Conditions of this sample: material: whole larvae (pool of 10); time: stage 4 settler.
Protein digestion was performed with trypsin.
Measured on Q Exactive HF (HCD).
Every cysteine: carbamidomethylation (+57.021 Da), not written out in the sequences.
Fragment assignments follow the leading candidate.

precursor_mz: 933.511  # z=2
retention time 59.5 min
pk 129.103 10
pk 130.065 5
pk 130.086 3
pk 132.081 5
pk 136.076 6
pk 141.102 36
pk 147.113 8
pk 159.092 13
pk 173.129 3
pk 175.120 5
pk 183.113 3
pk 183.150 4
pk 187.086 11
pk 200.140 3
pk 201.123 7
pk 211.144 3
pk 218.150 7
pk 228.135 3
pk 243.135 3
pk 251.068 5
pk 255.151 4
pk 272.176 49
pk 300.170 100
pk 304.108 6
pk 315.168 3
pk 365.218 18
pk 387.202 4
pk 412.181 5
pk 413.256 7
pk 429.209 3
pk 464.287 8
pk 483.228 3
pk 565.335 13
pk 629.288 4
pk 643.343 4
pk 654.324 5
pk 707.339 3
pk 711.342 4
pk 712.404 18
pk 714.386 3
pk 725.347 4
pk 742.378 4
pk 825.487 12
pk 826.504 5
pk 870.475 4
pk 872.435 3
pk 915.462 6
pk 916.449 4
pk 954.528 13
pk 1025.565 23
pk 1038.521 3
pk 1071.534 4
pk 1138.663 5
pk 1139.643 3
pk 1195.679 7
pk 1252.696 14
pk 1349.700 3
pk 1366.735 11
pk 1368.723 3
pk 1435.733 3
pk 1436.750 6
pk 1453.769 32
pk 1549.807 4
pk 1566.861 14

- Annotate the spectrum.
  129.103 y1-H2O+
130.086 y1-NH3+
147.113 y1+
159.092 W immonium
200.140 y2-H2O+
201.123 y2-NH3+
218.150 y2+
228.135 internal GGL
243.135 internal EI
272.176 a2+
300.170 b2+
315.168 internal ISN
365.218 y3+
387.202 internal WIS
413.256 b3+
464.287 y4+
565.335 y5+
654.324 b6-NH3+
711.342 b7-NH3+
712.404 y6+
825.487 y7+
954.528 y8+
1025.565 y9+
1195.679 y11+
1252.696 y12+
1349.700 y13-NH3+
1366.735 y13+
1436.750 y14-NH3+
1453.769 y14+
1566.861 y15+

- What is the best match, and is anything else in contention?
  1) IWISNGGLAEIFTVFAK: 0.99

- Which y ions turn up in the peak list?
  y1, y2, y3, y4, y5, y6, y7, y8, y9, y11, y12, y13, y14 and y15.

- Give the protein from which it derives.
  Very long-chain specific acyl-CoA dehydrogenase, mitochondrial (pdam_00000914, A0A3M6T6K4, Pocillopora damicornis), residues 230 to 246; the same sequence is also encoded elsewhere (other genes: 1).

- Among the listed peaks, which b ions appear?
  b2 and b3.

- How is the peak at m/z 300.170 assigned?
  m/z 300.170 is b2+: the first 2 residues (IW), charge 1+.